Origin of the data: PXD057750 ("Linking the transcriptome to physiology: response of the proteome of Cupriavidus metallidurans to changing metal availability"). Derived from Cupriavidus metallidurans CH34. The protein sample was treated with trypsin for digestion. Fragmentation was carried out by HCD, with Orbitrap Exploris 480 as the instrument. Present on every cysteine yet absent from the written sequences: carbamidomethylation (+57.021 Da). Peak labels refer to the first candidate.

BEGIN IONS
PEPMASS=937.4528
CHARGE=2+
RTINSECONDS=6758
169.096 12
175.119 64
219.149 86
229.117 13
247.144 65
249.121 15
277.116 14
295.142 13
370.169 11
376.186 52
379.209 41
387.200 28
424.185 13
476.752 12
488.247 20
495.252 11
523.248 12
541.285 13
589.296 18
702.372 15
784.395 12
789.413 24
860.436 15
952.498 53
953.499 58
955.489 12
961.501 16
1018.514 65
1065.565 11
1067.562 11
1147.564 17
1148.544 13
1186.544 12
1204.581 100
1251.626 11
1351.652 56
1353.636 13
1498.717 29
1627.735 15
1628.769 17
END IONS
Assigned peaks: y1 175.119, a2 219.149, VE internal 229.117, b2 247.144, EF-CO internal 249.121, EF internal 277.116, FF internal 295.142, y3-NH3 370.169, b3 376.186, y3 387.200, EFF internal 424.185, y4 488.247, b4 523.248, y5 589.296, y6 702.372, y7 789.413, y8 860.436, y9 961.501, y10 1018.514, y11 1147.564, y12 1204.581, y13 1351.652, y14 1498.717, y15 1627.735
First choice: FVEFFGEGTASLTTPDR (high)
PTMs: none
Bonds covered: 14 of 16
From protein: Aconitate hydratase (acnA2, Q1LKF7)
Protein's organism: Cupriavidus metallidurans
Neutral mass: 1872.891 Da
Residues whose order the peaks leave open: F1-V2, P15-D16